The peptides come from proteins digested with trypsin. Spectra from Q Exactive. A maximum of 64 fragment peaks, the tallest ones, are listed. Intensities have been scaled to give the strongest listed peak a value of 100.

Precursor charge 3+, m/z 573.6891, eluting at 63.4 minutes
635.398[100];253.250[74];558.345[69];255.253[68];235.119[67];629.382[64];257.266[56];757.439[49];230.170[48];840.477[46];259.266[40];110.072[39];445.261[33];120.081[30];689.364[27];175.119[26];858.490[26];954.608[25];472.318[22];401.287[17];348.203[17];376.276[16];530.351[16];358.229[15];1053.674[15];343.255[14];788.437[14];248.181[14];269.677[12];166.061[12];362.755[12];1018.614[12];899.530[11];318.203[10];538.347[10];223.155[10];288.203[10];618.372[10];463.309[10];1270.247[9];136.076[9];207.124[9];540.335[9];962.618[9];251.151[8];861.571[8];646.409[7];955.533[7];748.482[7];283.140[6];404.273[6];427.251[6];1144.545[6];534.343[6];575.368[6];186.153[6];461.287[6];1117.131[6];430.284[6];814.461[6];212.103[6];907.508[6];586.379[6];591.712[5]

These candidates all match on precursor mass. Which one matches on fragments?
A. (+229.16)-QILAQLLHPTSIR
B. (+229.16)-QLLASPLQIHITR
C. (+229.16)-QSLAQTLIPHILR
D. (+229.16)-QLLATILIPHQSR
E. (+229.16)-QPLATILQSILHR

C: (+229.16)-QSLAQTLIPHILR. b and y ions matched in the spectrum: 3 for A, 2 for B, 16 for C, 2 for D and 4 for E.

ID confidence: very high
Identified fragments: 175.12: y1; 288.20: y2; 401.29: y3; 538.35: y4; 269.68: y4^2; 635.40: y5; 318.20: y5^2; 748.48: y6; 861.57: y7; 962.62: y8; 358.23: b1; 445.26: b2; 558.35: b3; 629.38: b4; 757.44: b5; 858.49: b6; 618.37: y5-NH3; 427.25: b2-H2O; 540.34: b3-H2O; 840.48: b6-H2O; 530.35: a3; 207.12: int PH-CO; 223.16: int HI-CO; 235.12: int PH; 251.15: int HI; 348.20: int IPH; 461.29: int LIPH; 110.07: immonium H; 230.17: whole tag